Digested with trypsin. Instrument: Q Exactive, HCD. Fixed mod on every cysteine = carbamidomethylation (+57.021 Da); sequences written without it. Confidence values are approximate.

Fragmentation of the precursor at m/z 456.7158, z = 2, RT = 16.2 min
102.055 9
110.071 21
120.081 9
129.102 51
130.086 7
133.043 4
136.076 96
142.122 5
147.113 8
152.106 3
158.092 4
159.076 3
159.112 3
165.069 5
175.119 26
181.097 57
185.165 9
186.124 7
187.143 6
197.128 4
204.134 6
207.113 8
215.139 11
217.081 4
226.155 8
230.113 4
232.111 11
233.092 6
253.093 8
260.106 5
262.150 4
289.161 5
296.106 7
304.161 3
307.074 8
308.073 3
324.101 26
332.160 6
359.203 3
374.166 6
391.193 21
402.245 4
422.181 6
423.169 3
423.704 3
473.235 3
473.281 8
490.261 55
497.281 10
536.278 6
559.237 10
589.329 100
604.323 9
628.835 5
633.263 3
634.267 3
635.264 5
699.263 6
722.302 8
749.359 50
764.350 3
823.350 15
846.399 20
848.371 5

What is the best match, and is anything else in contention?
YCVVSER (confidence 99%)

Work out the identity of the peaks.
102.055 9 imm E
110.071 21 unassigned
120.081 9 unassigned
129.102 51 unassigned
130.086 7 unassigned
133.043 4 imm C(cam)
136.076 96 imm Y
142.122 5 unassigned
147.113 8 unassigned
152.106 3 unassigned
158.092 4 y_1-NH3
159.076 3 unassigned
159.112 3 unassigned
165.069 5 unassigned
175.119 26 y_1
181.097 57 unassigned
185.165 9 unassigned
186.124 7 unassigned
187.143 6 unassigned
197.128 4 unassigned
204.134 6 unassigned
207.113 8 unassigned
215.139 11 unassigned
217.081 4 internal SE
226.155 8 unassigned
230.113 4 unassigned
232.111 11 internal CV-CO
233.092 6 unassigned
253.093 8 unassigned
260.106 5 internal CV
262.150 4 unassigned
289.161 5 unassigned
296.106 7 a_2
304.161 3 y_2
307.074 8 unassigned
308.073 3 unassigned
324.101 26 b_2
332.160 6 unassigned
359.203 3 unassigned
374.166 6 y_3-NH3
391.193 21 y_3
402.245 4 unassigned
422.181 6 unassigned
423.169 3 b_3
423.704 3 unassigned
473.235 3 y_4-NH3
473.281 8 unassigned
490.261 55 y_4
497.281 10 unassigned
536.278 6 unassigned
559.237 10 unassigned
589.329 100 y_5
604.323 9 unassigned
628.835 5 unassigned
633.263 3 unassigned
634.267 3 unassigned
635.264 5 unassigned
699.263 6 unassigned
722.302 8 unassigned
749.359 50 y_6
764.350 3 unassigned
823.350 15 unassigned
846.399 20 unassigned
848.371 5 unassigned

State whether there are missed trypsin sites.
Count: 0.

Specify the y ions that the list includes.
y1, y2, y3, y4, y5 and y6.